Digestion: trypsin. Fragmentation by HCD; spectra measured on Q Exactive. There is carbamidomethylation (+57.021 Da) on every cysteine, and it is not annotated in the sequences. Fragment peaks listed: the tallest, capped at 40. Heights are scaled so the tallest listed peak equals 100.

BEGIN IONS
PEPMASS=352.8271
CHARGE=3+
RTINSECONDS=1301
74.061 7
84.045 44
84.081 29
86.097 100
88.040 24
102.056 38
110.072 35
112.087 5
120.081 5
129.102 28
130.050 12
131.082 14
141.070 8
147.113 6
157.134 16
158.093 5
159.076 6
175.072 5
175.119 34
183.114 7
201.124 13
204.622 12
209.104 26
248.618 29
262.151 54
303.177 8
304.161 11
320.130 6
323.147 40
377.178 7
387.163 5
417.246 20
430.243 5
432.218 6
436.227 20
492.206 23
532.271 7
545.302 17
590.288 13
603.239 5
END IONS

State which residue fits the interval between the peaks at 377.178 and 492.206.
The spacing comes out at 115.028. That corresponds to aspartate (D), residue mass 115.027.

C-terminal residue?
It is arginine (R).

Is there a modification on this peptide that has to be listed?
Nope.

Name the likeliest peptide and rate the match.
AHNIEDDSR
ID confidence: near certain, 99%
Other candidates: none in contention

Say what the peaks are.
- imm(E-H2O), 84.045
- imm(L/I), 86.097
- imm(D), 88.040
- imm(E), 102.056
- imm(H), 110.072
- imm(R-NH3), 112.087
- y1-NH3+, 158.093
- y1+, 175.119
- b2+, 209.104
- y2+, 262.151
- b3+, 323.147
- y3+, 377.178
- b4+, 436.227
- y4+, 492.206
- y5-H2O+, 603.239